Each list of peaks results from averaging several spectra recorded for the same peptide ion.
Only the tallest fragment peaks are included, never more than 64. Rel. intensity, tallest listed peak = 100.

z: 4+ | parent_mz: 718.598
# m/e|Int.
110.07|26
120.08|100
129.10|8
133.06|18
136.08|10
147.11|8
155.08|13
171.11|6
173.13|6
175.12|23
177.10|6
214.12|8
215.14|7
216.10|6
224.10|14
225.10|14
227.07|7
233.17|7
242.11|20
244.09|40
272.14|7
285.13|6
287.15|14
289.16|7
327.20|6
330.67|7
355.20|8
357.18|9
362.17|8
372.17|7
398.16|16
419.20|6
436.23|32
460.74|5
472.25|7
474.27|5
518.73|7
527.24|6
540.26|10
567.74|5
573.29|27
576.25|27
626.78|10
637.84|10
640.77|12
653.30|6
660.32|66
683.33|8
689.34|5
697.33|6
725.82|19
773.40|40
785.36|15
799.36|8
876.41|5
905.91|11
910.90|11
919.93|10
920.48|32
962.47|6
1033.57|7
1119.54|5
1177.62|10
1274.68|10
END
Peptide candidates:
#1 DQITALDLAGDELGFPGSLFLSHFNR, carrying a potassium ion in place of a proton (+37.956 Da) at an undetermined site (90%)
From protein: Adenosine deaminase (add, P22333)
Residues: 161-186
Organism: Escherichia coli
Peak annotations:
ion	m/z
y1	175.12
y2	289.16
y3	436.23
y4	573.29
y4^2	287.15
y5	660.32
y5^2	330.67
y6	773.40
y7	920.48
y7^2	460.74
y8	1033.57
y10	1177.62
y11	1274.68
y11^2	637.84
b2	244.09
b3	357.18
y2-17	272.14
y3-17	419.20
b2-17	227.07
a2	216.10
int PG	155.08
int LG	171.11
int IT	215.14
int PGS-18	224.10
int SH	225.10
int PGS	242.11
int HF	285.13
int PGSL	355.20
int SHF	372.17
imm H	110.07
imm F	120.08

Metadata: Species sampled: Escherichia coli. The spectra were recorded with HCD fragmentation.